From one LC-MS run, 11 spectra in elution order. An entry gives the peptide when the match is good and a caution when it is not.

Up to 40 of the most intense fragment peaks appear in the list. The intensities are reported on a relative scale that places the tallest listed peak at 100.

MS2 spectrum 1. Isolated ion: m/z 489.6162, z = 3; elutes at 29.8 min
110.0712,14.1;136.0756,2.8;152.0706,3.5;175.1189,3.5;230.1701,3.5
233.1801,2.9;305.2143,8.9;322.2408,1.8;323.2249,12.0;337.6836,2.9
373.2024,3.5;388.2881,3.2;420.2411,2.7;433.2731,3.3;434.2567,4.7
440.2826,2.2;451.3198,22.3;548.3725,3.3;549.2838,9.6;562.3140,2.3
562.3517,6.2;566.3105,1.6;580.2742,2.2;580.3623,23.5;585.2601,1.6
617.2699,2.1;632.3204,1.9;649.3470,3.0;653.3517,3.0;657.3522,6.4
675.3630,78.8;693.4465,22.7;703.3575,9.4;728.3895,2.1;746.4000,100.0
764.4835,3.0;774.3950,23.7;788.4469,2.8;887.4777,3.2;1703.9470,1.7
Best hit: [TMTpro]-QEVPEEK[TMTpro]
Confidence: 0.70
Measured neutral mass: 1465.827 Da
Fragment ions:
110.0712,14.1 "none";136.0756,2.8 "none";152.0706,3.5 "none";175.1189,3.5 "none";230.1701,3.5 "none"
233.1801,2.9 "none";305.2143,8.9 "tag ion";322.2408,1.8 "none";323.2249,12.0 "none";337.6836,2.9 "none"
373.2024,3.5 "none";388.2881,3.2 "none";420.2411,2.7 "none";433.2731,3.3 "b(1)";434.2567,4.7 "none"
440.2826,2.2 "none";451.3198,22.3 "y(1)";548.3725,3.3 "none";549.2838,9.6 "none";562.3140,2.3 "b(2)"
562.3517,6.2 "y(2)-H2O";566.3105,1.6 "none";580.2742,2.2 "none";580.3623,23.5 "y(2)";585.2601,1.6 "none"
617.2699,2.1 "none";632.3204,1.9 "none";649.3470,3.0 "none";653.3517,3.0 "none";657.3522,6.4 "none"
675.3630,78.8 "none";693.4465,22.7 "none";703.3575,9.4 "none";728.3895,2.1 "none";746.4000,100.0 "none"
764.4835,3.0 "none";774.3950,23.7 "none";788.4469,2.8 "y(4)-H2O";887.4777,3.2 "b(5)";1703.9470,1.7 "none"

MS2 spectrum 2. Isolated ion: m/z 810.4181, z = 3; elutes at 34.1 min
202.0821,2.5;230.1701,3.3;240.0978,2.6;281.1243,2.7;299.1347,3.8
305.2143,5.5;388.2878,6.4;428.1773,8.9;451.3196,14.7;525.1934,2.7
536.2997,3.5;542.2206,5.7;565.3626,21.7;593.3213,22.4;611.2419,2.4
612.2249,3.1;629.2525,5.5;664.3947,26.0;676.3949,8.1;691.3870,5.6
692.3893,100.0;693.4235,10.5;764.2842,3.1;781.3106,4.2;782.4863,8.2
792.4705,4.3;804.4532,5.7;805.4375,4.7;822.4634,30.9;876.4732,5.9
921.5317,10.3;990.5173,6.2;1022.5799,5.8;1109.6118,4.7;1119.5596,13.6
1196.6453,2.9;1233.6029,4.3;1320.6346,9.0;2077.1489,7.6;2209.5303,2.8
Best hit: [TMTpro]-SGSGVPSNENSSTVEQNK[TMTpro]
Confidence: 0.99
Elemental formula: C87[13C]14H167N25[15N]4O39; Matched intensity: 86%; Cleavages seen: 14 of 17; From protein: Glutamate-rich 5 (Erich5, A0ABK0KZ75); Residues: 17-34; Measured neutral mass: 2428.232 Da; Residues the ladder does not order: S1-S3, P6-S7
Fragment ions:
202.0821,2.5 "SN internal";230.1701,3.3 "none";240.0978,2.6 "none";281.1243,2.7 "PSN-H2O internal";299.1347,3.8 "PSN internal"
305.2143,5.5 "tag ion";388.2878,6.4 "none";428.1773,8.9 "PSNE internal";451.3196,14.7 "y(1)";525.1934,2.7 "none"
536.2997,3.5 "b(3)";542.2206,5.7 "PSNEN internal";565.3626,21.7 "y(2)";593.3213,22.4 "b(4)";611.2419,2.4 "none"
612.2249,3.1 "none";629.2525,5.5 "PSNENS internal";664.3947,26.0 "a(5)";676.3949,8.1 "y(3)-NH3";691.3870,5.6 "none"
692.3893,100.0 "b(5)";693.4235,10.5 "y(3)";764.2842,3.1 "none";781.3106,4.2 "none";782.4863,8.2 "none"
792.4705,4.3 "none";804.4532,5.7 "y(4)-H2O";805.4375,4.7 "y(4)-NH3";822.4634,30.9 "y(4)";876.4732,5.9 "b(7)"
921.5317,10.3 "y(5)";990.5173,6.2 "b(8)";1022.5799,5.8 "y(6)";1109.6118,4.7 "y(7)";1119.5596,13.6 "b(9)"
1196.6453,2.9 "y(8)";1233.6029,4.3 "b(10)";1320.6346,9.0 "b(11)";2077.1489,7.6 "none";2209.5303,2.8 "none"

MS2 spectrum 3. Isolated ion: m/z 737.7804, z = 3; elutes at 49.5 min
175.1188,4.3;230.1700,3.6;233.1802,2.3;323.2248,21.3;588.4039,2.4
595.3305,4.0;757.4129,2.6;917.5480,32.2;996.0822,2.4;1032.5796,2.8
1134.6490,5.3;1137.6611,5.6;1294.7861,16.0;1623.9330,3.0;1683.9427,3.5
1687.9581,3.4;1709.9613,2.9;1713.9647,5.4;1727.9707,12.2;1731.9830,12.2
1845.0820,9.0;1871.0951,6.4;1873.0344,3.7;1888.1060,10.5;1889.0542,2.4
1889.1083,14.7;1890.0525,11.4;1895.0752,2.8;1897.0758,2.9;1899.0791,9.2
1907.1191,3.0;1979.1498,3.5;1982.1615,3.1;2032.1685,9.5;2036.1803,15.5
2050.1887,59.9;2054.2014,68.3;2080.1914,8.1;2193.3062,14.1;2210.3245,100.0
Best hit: unassigned
Measured neutral mass: 2210.319 Da

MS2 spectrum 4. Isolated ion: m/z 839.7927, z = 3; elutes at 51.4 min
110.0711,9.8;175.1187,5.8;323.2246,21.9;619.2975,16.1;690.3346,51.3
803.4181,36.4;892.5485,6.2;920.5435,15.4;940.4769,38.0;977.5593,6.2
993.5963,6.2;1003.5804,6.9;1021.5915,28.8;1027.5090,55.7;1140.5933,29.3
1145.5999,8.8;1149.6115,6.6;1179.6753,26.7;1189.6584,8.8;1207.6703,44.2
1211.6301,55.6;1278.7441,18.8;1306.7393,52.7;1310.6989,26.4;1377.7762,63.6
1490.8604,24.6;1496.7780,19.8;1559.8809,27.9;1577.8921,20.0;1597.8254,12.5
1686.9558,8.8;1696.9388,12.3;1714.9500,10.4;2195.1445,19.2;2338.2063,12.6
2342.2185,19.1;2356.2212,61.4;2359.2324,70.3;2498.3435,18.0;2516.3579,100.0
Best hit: no peptide assigned
Measured neutral mass: 2516.356 Da

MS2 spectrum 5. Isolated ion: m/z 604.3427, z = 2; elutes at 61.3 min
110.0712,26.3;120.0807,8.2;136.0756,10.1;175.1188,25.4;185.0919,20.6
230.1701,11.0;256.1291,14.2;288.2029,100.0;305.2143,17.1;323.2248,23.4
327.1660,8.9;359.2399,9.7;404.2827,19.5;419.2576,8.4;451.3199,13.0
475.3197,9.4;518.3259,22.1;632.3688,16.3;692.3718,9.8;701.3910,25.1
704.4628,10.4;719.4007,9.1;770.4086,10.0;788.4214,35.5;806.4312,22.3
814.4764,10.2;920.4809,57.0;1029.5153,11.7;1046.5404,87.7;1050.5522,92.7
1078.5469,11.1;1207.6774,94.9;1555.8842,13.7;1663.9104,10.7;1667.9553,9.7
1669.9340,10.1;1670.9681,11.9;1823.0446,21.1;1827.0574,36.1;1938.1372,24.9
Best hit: no confident match
Measured neutral mass: 1206.671 Da

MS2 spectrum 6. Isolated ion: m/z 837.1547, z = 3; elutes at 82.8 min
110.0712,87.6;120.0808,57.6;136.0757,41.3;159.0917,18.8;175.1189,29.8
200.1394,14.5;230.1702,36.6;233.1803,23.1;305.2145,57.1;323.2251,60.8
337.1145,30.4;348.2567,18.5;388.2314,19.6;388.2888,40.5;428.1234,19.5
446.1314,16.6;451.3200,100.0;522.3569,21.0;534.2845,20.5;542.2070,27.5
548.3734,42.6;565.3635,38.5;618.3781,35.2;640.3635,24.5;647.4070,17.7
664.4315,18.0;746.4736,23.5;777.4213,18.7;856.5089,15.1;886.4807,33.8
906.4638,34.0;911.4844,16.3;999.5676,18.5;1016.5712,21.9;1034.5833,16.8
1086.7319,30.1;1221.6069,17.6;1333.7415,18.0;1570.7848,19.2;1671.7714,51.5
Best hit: none found
Measured neutral mass: 2508.442 Da

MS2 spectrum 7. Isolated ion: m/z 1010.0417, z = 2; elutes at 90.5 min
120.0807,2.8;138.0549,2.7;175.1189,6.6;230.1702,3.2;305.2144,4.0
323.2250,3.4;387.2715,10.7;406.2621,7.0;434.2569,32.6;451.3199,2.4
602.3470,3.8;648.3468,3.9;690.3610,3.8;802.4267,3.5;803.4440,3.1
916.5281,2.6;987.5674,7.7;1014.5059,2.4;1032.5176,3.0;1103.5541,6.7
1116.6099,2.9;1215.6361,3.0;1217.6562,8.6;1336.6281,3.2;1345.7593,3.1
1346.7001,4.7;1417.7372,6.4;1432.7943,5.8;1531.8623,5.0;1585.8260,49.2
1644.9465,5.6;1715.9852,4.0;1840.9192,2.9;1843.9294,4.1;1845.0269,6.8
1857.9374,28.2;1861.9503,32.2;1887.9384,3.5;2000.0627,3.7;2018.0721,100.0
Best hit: [TMTpro]-EPAAETEALLGMDLVR
Confidence: 0.99
Elemental formula: C81[13C]7H148N20[15N]2O29S; Matched intensity: 43%; Cleavages seen: 11 of 15; From protein: Secernin-1 (Scrn1, Q6AY84); Residues: 99-114; Measured neutral mass: 2018.069 Da; Residues the ladder does not order: P2-A3, G11-D13, L14-V15
Fragment ions:
120.0807,2.8 "none";138.0549,2.7 "none";175.1189,6.6 "y(1)";230.1702,3.2 "none";305.2144,4.0 "tag ion"
323.2250,3.4 "none";387.2715,10.7 "y(3)";406.2621,7.0 "a(1)";434.2569,32.6 "b(1)";451.3199,2.4 "none"
602.3470,3.8 "b(3)";648.3468,3.9 "none";690.3610,3.8 "y(6)";802.4267,3.5 "b(5)";803.4440,3.1 "y(7)"
916.5281,2.6 "y(8)";987.5674,7.7 "y(9)";1014.5059,2.4 "b(7)-H2O";1032.5176,3.0 "b(7)";1103.5541,6.7 "b(8)"
1116.6099,2.9 "y(10)";1215.6361,3.0 "none";1217.6562,8.6 "y(11)";1336.6281,3.2 "none";1345.7593,3.1 "none"
1346.7001,4.7 "y(12)";1417.7372,6.4 "y(13)";1432.7943,5.8 "none";1531.8623,5.0 "none";1585.8260,49.2 "y(15)"
1644.9465,5.6 "none";1715.9852,4.0 "none";1840.9192,2.9 "none";1843.9294,4.1 "none";1845.0269,6.8 "none"
1857.9374,28.2 "none";1861.9503,32.2 "none";1887.9384,3.5 "none";2000.0627,3.7 "none";2018.0721,100.0 "none"

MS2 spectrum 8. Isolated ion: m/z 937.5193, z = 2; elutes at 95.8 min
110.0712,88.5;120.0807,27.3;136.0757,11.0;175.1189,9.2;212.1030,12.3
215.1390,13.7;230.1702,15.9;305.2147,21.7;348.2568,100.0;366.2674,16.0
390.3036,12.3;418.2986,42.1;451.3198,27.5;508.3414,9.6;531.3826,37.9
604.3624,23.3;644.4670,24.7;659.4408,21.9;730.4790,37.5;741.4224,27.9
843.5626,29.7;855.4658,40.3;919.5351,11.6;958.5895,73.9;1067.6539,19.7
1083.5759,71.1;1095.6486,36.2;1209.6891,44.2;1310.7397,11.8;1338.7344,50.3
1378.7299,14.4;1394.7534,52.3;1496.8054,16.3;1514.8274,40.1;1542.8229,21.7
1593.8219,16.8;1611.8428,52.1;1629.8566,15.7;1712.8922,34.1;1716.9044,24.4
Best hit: [TMTpro]-LIQAIDHNEGFSLI
Confidence: 0.99
Elemental formula: C79[13C]7H137N19[15N]2O25; Matched intensity: 56%; Cleavages seen: 11 of 13; From protein: Probable E3 ubiquitin-protein ligase HERC4 (Herc4, Q5PQN1); Residues: 1044-1057; Measured neutral mass: 1873.024 Da; Residues the ladder does not order: G10-F11
Fragment ions:
110.0712,88.5 "immonium H";120.0807,27.3 "immonium F";136.0757,11.0 "none";175.1189,9.2 "none";212.1030,12.3 "none"
215.1390,13.7 "none";230.1702,15.9 "none";305.2147,21.7 "tag ion";348.2568,100.0 "none";366.2674,16.0 "none"
390.3036,12.3 "a(1)";418.2986,42.1 "b(1)";451.3198,27.5 "none";508.3414,9.6 "none";531.3826,37.9 "b(2)"
604.3624,23.3 "none";644.4670,24.7 "none";659.4408,21.9 "b(3)";730.4790,37.5 "b(4)";741.4224,27.9 "none"
843.5626,29.7 "b(5)";855.4658,40.3 "none";919.5351,11.6 "none";958.5895,73.9 "b(6)";1067.6539,19.7 "a(7)"
1083.5759,71.1 "none";1095.6486,36.2 "b(7)";1209.6891,44.2 "b(8)";1310.7397,11.8 "a(9)";1338.7344,50.3 "b(9)"
1378.7299,14.4 "b(10)-NH3";1394.7534,52.3 "none";1496.8054,16.3 "none";1514.8274,40.1 "a(11)";1542.8229,21.7 "b(11)"
1593.8219,16.8 "none";1611.8428,52.1 "b(12)-H2O";1629.8566,15.7 "b(12)";1712.8922,34.1 "none";1716.9044,24.4 "none"

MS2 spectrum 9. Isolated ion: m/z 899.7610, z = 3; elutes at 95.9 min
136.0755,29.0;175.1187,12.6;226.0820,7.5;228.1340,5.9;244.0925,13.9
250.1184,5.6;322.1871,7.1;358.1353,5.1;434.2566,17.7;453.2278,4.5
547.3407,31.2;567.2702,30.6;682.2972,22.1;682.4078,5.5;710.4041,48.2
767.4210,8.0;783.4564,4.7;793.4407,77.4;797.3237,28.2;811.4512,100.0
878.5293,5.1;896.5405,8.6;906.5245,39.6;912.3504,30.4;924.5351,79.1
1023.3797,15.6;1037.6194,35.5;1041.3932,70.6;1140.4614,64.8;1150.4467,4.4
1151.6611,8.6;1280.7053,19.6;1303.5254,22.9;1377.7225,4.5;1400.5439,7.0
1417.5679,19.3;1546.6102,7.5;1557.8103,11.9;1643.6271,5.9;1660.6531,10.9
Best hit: [TMTpro]-ELYTLLNENYVEDDDNMFR
Confidence: 0.99
Elemental formula: C112[13C]7H178N26[15N]2O41S; Matched intensity: 98%; Cleavages seen: 18 of 18; Measured neutral mass: 2696.261 Da; Residues the ladder does not order: none
Fragment ions:
136.0755,29.0 "immonium Y";175.1187,12.6 "y(1)";226.0820,7.5 "NE-H2O internal";228.1340,5.9 "LN internal";244.0925,13.9 "NE internal"
250.1184,5.6 "none";322.1871,7.1 "y(2)";358.1353,5.1 "NEN internal";434.2566,17.7 "b(1)";453.2278,4.5 "y(3)"
547.3407,31.2 "b(2)";567.2702,30.6 "y(4)";682.2972,22.1 "y(5)";682.4078,5.5 "a(3)";710.4041,48.2 "b(3)"
767.4210,8.0 "none";783.4564,4.7 "a(4)";793.4407,77.4 "b(4)-H2O";797.3237,28.2 "y(6)";811.4512,100.0 "b(4)"
878.5293,5.1 "none";896.5405,8.6 "a(5)";906.5245,39.6 "b(5)-H2O";912.3504,30.4 "y(7)";924.5351,79.1 "b(5)"
1023.3797,15.6 "y(8)-H2O";1037.6194,35.5 "b(6)";1041.3932,70.6 "y(8)";1140.4614,64.8 "y(9)";1150.4467,4.4 "none"
1151.6611,8.6 "b(7)";1280.7053,19.6 "b(8)";1303.5254,22.9 "y(10)";1377.7225,4.5 "b(9)-NH3";1400.5439,7.0 "y(11)-NH3"
1417.5679,19.3 "y(11)";1546.6102,7.5 "y(12)";1557.8103,11.9 "b(10)";1643.6271,5.9 "y(13)-NH3";1660.6531,10.9 "y(13)"

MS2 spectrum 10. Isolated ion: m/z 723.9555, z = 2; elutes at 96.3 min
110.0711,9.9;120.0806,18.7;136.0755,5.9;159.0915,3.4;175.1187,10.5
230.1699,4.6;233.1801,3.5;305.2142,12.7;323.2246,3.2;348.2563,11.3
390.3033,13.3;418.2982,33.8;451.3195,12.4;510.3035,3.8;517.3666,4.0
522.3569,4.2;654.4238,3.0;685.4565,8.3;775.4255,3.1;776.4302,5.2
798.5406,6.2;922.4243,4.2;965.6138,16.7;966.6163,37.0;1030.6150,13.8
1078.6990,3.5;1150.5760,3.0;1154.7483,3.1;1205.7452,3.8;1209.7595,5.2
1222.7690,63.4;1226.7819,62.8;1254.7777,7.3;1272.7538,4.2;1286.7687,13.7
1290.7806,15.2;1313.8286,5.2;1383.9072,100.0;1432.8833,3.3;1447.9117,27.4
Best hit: [TMTpro]-LPGLLM[Oxidation]TIIR
Confidence: 0.90
Elemental formula: C60[13C]7H120N14[15N]2O16S; Matched intensity: 19%; Cleavages seen: 4 of 9; From protein: Coatomer subunit beta (Copb1, P23514); Residues: 55-64; Measured neutral mass: 1445.896 Da; Residues the ladder does not order: P2-L4, M6-I9
Fragment ions:
110.0711,9.9 "none";120.0806,18.7 "none";136.0755,5.9 "none";159.0915,3.4 "none";175.1187,10.5 "y(1)"
230.1699,4.6 "none";233.1801,3.5 "none";305.2142,12.7 "tag ion";323.2246,3.2 "none";348.2563,11.3 "none"
390.3033,13.3 "a(1)";418.2982,33.8 "b(1)";451.3195,12.4 "none";510.3035,3.8 "none";517.3666,4.0 "none"
522.3569,4.2 "none";654.4238,3.0 "none";685.4565,8.3 "b(4)";775.4255,3.1 "none";776.4302,5.2 "none"
798.5406,6.2 "b(5)";922.4243,4.2 "none";965.6138,16.7 "y(9)-CH4SO";966.6163,37.0 "none";1030.6150,13.8 "none"
1078.6990,3.5 "none";1150.5760,3.0 "none";1154.7483,3.1 "none";1205.7452,3.8 "none";1209.7595,5.2 "none"
1222.7690,63.4 "none";1226.7819,62.8 "none";1254.7777,7.3 "b(9)-H2O";1272.7538,4.2 "none";1286.7687,13.7 "none"
1290.7806,15.2 "none";1313.8286,5.2 "none";1383.9072,100.0 "none";1432.8833,3.3 "none";1447.9117,27.4 "none"

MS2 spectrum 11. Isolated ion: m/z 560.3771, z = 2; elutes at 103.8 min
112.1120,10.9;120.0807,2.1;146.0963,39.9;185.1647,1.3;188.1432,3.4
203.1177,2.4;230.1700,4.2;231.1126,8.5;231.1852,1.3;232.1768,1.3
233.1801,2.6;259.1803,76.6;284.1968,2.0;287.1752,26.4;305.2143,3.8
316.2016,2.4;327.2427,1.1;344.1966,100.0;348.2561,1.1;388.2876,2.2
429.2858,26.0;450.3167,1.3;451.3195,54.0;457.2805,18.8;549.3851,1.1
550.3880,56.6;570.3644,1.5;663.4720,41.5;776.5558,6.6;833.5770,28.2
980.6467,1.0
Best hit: no peptide assigned
Measured neutral mass: 1118.740 Da

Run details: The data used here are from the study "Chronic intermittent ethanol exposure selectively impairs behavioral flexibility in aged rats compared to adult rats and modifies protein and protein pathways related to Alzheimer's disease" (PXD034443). The sample comes from Rattus norvegicus. Sample conditions: material: hippocampus; time: aged (70 weeks old at start); tmt mix: ethanol gavage and water gavage rats; fraction: 17. Protease: trypsin. What were the spectra measured on? Q Exactive HF.